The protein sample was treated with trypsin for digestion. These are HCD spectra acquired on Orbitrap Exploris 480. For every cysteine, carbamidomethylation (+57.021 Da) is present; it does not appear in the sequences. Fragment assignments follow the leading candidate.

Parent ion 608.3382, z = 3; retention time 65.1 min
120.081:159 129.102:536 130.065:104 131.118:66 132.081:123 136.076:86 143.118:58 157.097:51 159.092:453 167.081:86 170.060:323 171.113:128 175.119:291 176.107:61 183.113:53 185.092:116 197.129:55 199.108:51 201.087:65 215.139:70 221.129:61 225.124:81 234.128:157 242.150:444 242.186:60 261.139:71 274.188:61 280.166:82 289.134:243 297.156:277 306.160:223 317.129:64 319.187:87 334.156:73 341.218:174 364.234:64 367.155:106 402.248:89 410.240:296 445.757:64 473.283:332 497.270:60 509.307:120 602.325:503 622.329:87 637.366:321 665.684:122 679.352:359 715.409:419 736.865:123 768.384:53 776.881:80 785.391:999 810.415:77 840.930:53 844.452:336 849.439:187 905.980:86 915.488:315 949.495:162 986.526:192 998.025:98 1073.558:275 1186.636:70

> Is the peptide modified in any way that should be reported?
No.

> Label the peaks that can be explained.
{"175.12": "y1", "225.12": "b2-NH3", "242.15": "b2", "274.19": "y2", "297.16": "internal-PAQ", "341.22": "b3", "402.25": "y3", "410.24": "internal-PAQI", "473.28": "y4", "497.27": "internal-PAQIS", "509.31": "b5", "602.33": "y5", "637.37": "b6", "715.41": "y6", "844.45": "y7", "915.49": "y8", "986.53": "y9", "1073.56": "y10", "1186.64": "y11"}

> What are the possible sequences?
IQVPAQISAAELEAQVR
Confidence in the match: 0.99
Lower-ranked matches: none in contention

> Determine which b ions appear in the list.
b2, b3, b5 and b6.

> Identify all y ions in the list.
y1, y2, y3, y4, y5, y6, y7, y8, y9, y10 and y11.

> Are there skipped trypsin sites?
No, none.